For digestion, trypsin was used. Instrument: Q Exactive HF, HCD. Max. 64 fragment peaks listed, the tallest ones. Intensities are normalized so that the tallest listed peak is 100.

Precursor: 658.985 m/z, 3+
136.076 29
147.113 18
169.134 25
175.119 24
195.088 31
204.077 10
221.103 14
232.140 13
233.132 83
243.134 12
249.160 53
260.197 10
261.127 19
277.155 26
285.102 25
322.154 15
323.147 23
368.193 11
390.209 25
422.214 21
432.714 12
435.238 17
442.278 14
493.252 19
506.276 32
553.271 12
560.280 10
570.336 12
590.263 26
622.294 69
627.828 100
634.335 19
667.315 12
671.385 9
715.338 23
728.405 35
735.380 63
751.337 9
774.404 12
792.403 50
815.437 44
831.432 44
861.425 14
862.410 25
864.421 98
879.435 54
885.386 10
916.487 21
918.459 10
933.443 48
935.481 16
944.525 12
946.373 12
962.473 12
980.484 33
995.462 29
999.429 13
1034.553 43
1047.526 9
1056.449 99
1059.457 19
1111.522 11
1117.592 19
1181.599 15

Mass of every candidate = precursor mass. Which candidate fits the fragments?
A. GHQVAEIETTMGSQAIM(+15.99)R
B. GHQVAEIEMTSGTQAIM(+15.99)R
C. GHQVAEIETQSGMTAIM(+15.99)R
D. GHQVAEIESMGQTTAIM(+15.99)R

B

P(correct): 99%
Peak annotations: 175.119 y1, 195.088 b2, 322.154 y2, 323.147 b3, 368.193 b7^2, 422.214 b4, 432.714 b8^2, 435.238 y3, 442.278 y4-64, 493.252 b5, 506.276 y4, 570.336 y5-64, 622.294 b6, 634.335 y5, 671.385 y6-64, 728.405 y7-64, 735.380 b7, 792.403 y7, 815.437 y8-64, 861.425 y8-18, 862.410 y8-17, 864.421 b8, 879.435 y8, 916.487 y9-64, 962.473 y9-18, 980.484 y9, 995.462 b9, 1047.526 y10-64, 1111.522 y10